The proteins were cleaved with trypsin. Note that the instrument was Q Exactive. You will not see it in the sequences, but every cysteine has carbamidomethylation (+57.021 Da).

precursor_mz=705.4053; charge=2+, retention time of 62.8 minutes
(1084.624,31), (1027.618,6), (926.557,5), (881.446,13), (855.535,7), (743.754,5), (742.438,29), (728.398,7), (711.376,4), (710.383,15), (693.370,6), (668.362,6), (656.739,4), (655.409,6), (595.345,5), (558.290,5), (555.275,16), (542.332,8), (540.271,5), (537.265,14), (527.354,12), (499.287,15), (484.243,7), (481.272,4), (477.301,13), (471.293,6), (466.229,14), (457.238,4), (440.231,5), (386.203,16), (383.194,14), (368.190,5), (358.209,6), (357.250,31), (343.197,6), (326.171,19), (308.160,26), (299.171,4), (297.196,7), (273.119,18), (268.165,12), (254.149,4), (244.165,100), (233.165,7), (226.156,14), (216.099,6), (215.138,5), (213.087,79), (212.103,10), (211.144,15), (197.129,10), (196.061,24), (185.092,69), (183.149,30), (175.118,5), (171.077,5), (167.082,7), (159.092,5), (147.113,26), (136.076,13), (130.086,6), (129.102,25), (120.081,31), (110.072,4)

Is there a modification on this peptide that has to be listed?
The answer is no.

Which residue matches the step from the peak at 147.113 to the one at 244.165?
For a gap of 97.052, the match is proline (P), with residue mass 97.053.

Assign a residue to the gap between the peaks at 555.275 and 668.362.
The match is leucine or isoleucine (L/I): gap 113.087, residue mass 113.084.

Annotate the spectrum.
  147.113 y1
  244.165 y2
  357.250 y3
  527.354 y5
  655.409 y6
  742.438 y7
  855.535 y8
  926.557 y9
  1027.618 y10
  1084.624 y11
  213.087 b2
  326.171 b3
  383.194 b4
  484.243 b5
  555.275 b6
  668.362 b7
  129.102 y1-H2O
  130.086 y1-NH3
  226.156 y2-H2O
  308.160 b3-H2O
  466.229 b5-H2O
  537.265 b6-H2O
  185.092 a2
  183.149 int PL-CO
  211.144 int PL
  216.099 int SQ
  268.165 int PLG
  273.119 int SQG
  299.171 int QGI
  343.197 int LGTA
  386.203 int ISQG

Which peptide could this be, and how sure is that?
DPLGTAISQGILPK 99%

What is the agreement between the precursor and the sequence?
The theoretical value, m/z 705.4036, yields a relative error of +2.5 ppm.

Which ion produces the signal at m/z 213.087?
Assignment for m/z 213.087: b2, i.e. the first 2 residues (DP), charge 1+.